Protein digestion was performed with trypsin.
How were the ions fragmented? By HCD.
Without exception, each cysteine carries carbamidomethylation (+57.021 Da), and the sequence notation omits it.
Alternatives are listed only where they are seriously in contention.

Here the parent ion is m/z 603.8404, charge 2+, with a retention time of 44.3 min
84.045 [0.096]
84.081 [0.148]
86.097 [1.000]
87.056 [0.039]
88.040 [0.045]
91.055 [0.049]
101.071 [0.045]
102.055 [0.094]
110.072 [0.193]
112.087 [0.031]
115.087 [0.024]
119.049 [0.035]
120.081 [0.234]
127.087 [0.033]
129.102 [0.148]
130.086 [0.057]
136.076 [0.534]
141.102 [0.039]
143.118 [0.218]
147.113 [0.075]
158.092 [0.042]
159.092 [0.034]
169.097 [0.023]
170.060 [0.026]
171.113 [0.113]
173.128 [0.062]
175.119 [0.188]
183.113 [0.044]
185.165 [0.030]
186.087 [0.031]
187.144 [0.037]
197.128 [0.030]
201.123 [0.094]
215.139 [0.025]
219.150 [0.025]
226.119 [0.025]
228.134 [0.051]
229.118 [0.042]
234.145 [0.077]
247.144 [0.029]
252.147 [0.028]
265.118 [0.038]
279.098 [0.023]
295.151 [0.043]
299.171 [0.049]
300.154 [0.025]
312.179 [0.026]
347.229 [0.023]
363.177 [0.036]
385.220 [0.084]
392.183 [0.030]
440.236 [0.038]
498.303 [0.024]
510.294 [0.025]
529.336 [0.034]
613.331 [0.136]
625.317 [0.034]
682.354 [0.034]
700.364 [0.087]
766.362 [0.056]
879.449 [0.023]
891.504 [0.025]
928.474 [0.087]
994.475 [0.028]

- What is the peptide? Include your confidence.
  1) AVLNAIDYISK, 99%

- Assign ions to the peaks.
    147.11 y1
  234.15 y2
  347.23 y3
  510.29 y4
  625.32 y5
  171.11 b2
  129.10 y1-H2O
  130.09 y1-NH3
  143.12 a2
  158.09 internal NA-CO
  173.13 internal IS-CO
  183.11 internal IS-H2O
  186.09 internal NA
  201.12 internal IS
  228.13 internal LN
  229.12 internal ID
  279.10 internal DY
  299.17 internal LNA
  300.15 internal AID
  392.18 internal IDY
  84.08 imm(K-NH3)
  86.10 imm(L/I)
  87.06 imm(N)
  88.04 imm(D)
  136.08 imm(Y)